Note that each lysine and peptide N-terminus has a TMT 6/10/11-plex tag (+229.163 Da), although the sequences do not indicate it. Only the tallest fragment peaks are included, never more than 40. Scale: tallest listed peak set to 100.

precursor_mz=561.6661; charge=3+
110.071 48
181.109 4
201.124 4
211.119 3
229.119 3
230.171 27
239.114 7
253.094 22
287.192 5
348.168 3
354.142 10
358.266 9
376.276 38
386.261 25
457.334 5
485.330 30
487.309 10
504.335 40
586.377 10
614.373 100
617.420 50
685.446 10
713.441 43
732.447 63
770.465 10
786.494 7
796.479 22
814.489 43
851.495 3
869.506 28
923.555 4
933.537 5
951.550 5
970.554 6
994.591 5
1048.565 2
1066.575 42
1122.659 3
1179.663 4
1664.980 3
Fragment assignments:
Imm-H	110.071
int(VT)	201.124
int(TH-CO)	211.119
int(VE)	229.119
tag ion	230.171
int(TH)	239.114
int(HD)	253.094
b1	287.192
int(THD)	354.142
a2	358.266
y1	376.276
b2	386.261
a3	457.334
b3	485.330
y2-NH3	487.309
y2	504.335
a4	586.377
b4	614.373
y3	617.420
a5	685.446
b5	713.441
y4	732.447
a6	786.494
b6-H2O	796.479
b6	814.489
y5-H2O	851.495
y5	869.506
a7	923.555
b7-H2O	933.537
b7	951.550
y6	970.554
b8-H2O	1048.565
b8	1066.575
b9	1179.663
ID: GVVEVTHDLQK
How sure: very strong
Modified residues: only the fixed ones | Error: -0.2 ppm | Bond coverage: 10 of 10 | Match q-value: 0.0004 | From protein: Serpin H1 (SERPINH1, A0A8C0SYC6) | Location: 375-385 | Neutral mass: 1681.976 Da

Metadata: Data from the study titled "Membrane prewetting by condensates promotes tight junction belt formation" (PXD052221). The analysed material came from Canis lupus familiaris. Experimental condition: strain: MDCK-II. Digestion of the proteins employed trypsin. Measured on Orbitrap Fusion Lumos.